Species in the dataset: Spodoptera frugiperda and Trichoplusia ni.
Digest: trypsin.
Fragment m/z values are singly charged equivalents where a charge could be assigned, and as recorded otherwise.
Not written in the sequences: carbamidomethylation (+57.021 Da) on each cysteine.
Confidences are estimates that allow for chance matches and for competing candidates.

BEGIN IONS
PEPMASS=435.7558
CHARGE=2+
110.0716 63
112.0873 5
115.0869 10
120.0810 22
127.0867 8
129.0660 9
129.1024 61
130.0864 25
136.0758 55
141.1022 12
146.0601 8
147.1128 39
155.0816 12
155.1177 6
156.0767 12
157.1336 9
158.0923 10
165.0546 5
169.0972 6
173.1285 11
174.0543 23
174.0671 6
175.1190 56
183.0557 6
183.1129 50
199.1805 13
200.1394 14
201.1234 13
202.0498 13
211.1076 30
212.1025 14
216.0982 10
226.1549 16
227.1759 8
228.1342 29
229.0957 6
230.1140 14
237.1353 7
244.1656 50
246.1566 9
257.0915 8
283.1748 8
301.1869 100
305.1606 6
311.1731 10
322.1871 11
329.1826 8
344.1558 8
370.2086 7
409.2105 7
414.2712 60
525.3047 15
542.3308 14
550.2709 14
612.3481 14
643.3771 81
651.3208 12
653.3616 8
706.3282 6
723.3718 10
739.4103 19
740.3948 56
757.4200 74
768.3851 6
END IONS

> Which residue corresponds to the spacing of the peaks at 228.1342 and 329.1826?
The interval measures 101.0484 and matches threonine (T), residue mass 101.0477.

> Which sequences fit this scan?
LNTQLGPK
How sure: almost certain
Other contenders: n/a

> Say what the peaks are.
301.19 y3 | 643.38 y6 | 757.42 y7 | 129.10 y1-18 | 414.27 y4 | 740.39 y7-17 | 244.17 y2 | 147.11 y1 | 211.11 b2-17 | 228.13 b2 | 130.09 y1-17 | 739.41 y7-18 | 226.15 y2-18 | 525.30 y5-17 | 542.33 y5 | 212.10 TQ-18 internal | 200.14 a2 | 230.11 TQ internal | 155.08 GP internal | 311.17 b3-18 | 216.10 NT internal | 329.18 b3 | 283.17 y3-18 | 344.16 NTQ internal | 127.09 GP-28 internal | 370.21 y7-18^2

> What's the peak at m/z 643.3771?
mz=643.3771; ion=y6; description=the last 6 residues (TQLGPK), charge 1+

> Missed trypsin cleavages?
Missed sites: 0.

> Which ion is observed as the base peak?
The m/z 301.1869 peak is y3, meaning the last 3 residues (GPK), charge 1+.

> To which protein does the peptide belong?
Origin recognition complex subunit 5 (SFRICE_018215, A0A2H1WHN0, Spodoptera frugiperda), residues 377 to 384 (not unique: other genes encoding it, 2).